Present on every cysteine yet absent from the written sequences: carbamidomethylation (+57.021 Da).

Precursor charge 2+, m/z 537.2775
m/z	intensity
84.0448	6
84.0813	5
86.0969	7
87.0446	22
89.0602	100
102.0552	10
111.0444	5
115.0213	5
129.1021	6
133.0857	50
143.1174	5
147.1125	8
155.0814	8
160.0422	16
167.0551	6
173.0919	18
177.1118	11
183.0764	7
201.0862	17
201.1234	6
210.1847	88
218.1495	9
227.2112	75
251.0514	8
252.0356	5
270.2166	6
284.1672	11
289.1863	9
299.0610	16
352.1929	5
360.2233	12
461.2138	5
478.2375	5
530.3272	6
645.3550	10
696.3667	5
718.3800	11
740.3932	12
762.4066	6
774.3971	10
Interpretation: EAVEDAVAAAK (99%)
PTMs: none
Elemental formula: C45H76N12O18
Share of listed intensity explained: 22%
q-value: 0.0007
From protein: Chaperonin GroEL 1 (groEL1, A0QSS4)
Taxon: Mycolicibacterium smegmatis
Stretches of unproven order: E1-A2, A6-V7
Assigned peaks:
- 147.1125: y1
- 218.1495: y2
- 289.1863: y3
- 360.2233: y4
- 530.3272: y6
- 645.3550: y7
- 774.3971: y8
- 201.0862: b2
- 129.1021: y1-H2O
- 201.1234: y2-NH3
- 183.0764: b2-H2O
- 102.0552: a1
- 173.0919: a2
- 84.0448: imm E-H2O
- 84.0813: imm K-NH3

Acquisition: Sample organism: Mycolicibacterium smegmatis MC2 155. Recorded for this sample: strain: MC2155; treatment: anti-FLAG co-immunoprecipitation. Enzymatic digestion was performed using trypsin. Spectrometer: Q Exactive.